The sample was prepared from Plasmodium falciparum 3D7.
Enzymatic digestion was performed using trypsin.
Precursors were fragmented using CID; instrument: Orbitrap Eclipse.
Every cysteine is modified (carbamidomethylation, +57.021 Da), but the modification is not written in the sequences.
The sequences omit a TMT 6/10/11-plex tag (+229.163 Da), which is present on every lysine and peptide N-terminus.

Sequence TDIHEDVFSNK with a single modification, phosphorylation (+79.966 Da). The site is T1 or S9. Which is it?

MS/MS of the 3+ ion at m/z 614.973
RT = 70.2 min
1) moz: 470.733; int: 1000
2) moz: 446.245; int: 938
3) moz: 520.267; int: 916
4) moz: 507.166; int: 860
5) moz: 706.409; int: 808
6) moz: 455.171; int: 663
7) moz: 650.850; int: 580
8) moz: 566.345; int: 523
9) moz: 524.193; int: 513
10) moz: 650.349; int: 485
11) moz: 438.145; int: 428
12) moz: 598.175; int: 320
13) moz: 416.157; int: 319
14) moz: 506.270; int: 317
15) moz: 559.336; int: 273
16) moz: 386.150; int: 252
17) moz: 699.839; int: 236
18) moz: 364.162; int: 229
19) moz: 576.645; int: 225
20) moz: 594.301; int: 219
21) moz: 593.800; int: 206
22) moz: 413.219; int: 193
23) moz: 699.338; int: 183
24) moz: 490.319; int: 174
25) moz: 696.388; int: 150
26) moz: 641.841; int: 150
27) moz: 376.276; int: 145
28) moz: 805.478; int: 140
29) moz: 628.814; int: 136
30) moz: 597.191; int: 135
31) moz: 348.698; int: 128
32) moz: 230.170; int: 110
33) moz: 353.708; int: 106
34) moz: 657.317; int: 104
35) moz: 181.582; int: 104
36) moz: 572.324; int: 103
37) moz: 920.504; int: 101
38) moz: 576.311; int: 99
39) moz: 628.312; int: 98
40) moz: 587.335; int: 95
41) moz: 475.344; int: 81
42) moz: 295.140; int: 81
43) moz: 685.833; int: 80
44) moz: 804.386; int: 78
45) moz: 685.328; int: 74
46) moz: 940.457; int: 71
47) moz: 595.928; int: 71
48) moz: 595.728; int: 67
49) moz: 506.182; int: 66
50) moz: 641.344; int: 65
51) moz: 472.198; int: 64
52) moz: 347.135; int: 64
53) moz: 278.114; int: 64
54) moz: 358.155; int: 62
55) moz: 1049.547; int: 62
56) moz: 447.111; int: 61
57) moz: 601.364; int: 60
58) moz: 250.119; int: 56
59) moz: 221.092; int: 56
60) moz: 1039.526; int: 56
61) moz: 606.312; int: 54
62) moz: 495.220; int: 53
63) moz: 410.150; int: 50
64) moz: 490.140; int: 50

Judged by b2 at 446.245, b6++ at 470.733 and b7++ at 520.267, the fit is to S9 and not to T1. It sits on S9: TDIHEDVFS[Phospho]NK.

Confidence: 0.99
Annotated peaks: 230.170 intact tag, 348.698 b4++, 353.708 y4-H3PO4++, 376.276 y1, 413.219 b5++, 446.245 b2, 470.733 b6++, 490.319 y2, 495.220 int(DIHE), 520.267 b7++, 593.800 b8++, 594.301 b8++ iso1, 628.312 b9-H3PO4++, 628.814 b9-H3PO4++ iso1, 650.349 y9-H3PO4++, 650.850 y9-H3PO4++ iso1, 657.317 y3, 685.328 b10-H3PO4++, 685.833 b10-H3PO4++ iso1, 696.388 b4, 699.338 y9++, 699.839 y9++ iso1, 706.409 y4-H3PO4, 804.386 y4, 805.478 y5-H3PO4, 920.504 y6-H3PO4, 940.457 b6, 1039.526 b7, 1049.547 y7-H3PO4